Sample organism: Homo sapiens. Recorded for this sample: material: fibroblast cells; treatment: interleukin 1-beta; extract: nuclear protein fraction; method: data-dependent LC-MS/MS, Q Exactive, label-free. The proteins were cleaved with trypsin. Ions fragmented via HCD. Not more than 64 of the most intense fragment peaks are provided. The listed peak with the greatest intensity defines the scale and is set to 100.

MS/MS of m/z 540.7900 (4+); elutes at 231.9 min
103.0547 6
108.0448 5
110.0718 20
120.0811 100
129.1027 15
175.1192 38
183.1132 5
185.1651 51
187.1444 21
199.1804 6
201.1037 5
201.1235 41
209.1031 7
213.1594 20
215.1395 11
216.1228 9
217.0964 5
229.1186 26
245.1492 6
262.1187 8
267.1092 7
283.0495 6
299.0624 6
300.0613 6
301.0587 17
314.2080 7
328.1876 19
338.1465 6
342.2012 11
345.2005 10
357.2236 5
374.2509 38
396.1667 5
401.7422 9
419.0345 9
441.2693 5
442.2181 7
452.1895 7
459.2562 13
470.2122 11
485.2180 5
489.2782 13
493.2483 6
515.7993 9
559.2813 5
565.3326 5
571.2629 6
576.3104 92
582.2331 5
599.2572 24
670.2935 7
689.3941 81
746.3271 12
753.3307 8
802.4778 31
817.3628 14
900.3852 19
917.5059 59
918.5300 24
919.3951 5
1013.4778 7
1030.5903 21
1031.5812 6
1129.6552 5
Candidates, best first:
* FNAHEFATLVIDILSDAKR	99%
Monoisotopic mass: 2159.1375 Da; Source protein: ARF GTPase-activating protein GIT2 (GIT2, Q14161); Protein's organism: Homo sapiens; Residues the ladder does not order: F1-N2, A3-H4, T8-L9, A17-K18
Assignments: y1 175.1192, y3 374.2509, y4 489.2782, y5 576.3104, y6 689.3941, y6++ 345.2005, y7 802.4778, y7++ 401.7422, y8 917.5059, y8++ 459.2562, y9 1030.5903, y9++ 515.7993, y10 1129.6552, y10++ 565.3326, b2 262.1187, b4 470.2122, b5 599.2572, b6 746.3271, b7 817.3628, y3-NH3 357.2236, y5-NH3 559.2813, b5-NH3 582.2331, b9-H2O 1013.4778, a4 442.2181, a5 571.2629, int. LS-H2O 183.1132, int. LV-CO 185.1651, int. TL-CO 187.1444, int. LS 201.1235, int. AH 209.1031, int. LV 213.1594, int. TL 215.1395, int. ID 229.1186, int. HE 267.1092, int. TLV 314.2080, int. VID 328.1876, int. AHE 338.1465, int. IDI 342.2012, int. LVID 441.2693, int. NAHE 452.1895, int. AHEF 485.2180, Imm-H 110.0718, Imm-F 120.0811